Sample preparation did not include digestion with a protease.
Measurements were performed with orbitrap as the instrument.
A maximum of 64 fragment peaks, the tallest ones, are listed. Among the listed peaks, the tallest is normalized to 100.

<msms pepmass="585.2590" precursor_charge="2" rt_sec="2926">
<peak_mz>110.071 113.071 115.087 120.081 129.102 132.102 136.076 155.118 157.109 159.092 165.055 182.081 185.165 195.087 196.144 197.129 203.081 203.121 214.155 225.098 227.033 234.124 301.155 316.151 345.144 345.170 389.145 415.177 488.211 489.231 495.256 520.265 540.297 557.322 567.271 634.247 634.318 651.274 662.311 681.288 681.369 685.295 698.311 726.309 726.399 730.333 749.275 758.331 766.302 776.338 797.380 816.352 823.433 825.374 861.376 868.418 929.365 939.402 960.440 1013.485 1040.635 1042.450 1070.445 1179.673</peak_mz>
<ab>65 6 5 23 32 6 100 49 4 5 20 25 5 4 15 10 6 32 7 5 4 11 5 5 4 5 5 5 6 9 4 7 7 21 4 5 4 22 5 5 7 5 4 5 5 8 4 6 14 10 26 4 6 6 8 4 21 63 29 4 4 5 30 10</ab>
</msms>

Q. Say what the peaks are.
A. 136.076 (Y immonium), 182.081 (y1), 203.121 (a2), 345.144 (y2), 345.170 (internal-GMR), 634.318 (a6), 662.311 (b6), 797.380 (a7), 825.374 (b7), 939.402 (y7), 1070.445 (y8)

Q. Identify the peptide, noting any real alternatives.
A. VMGMRSYYY
ID confidence: 0.99

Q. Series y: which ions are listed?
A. y1, y2, y7 and y8.

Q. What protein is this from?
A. Transmembrane protein 14B (TMEM14B, Q9NUH8), residues 77 to 85.

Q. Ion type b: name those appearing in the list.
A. b6 and b7.

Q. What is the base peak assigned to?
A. m/z 136.076 is Y immonium: the immonium ion of tyrosine.